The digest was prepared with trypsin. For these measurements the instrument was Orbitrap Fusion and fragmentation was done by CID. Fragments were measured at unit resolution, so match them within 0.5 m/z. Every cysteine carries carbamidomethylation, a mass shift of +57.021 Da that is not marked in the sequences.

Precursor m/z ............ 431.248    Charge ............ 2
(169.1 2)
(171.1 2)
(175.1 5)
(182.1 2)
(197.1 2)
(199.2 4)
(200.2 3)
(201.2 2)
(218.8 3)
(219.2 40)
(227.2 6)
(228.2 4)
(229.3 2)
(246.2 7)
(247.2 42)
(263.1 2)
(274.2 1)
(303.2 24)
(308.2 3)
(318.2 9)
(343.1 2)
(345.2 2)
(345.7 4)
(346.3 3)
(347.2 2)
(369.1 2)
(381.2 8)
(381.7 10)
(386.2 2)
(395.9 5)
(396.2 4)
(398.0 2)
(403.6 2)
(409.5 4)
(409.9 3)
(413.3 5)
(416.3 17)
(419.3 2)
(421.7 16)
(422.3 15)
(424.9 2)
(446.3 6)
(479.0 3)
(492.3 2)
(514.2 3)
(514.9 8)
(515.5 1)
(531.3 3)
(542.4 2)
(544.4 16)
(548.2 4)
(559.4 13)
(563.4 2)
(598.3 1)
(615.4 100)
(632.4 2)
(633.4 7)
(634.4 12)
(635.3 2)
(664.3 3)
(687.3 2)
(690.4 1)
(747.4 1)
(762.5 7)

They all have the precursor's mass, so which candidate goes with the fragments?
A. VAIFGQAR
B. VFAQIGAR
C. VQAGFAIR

Which one? B, VFAQIGAR. b and y ion matches: 7 for A, 14 for B and 7 for C.

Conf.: high, 99%
Ion assignments: y1 = 175.1 | a2 = 219.2 | y2 = 246.2 | b2 = 247.2 | y3 = 303.2 | y6(2+) = 308.2 | b3 = 318.2 | y7(2+) = 381.7 | y4 = 416.3 | precursor-H2O(2+) = 422.3 | b4 = 446.3 | y5 = 544.4 | b5 = 559.4 | y6 = 615.4 | y7 = 762.5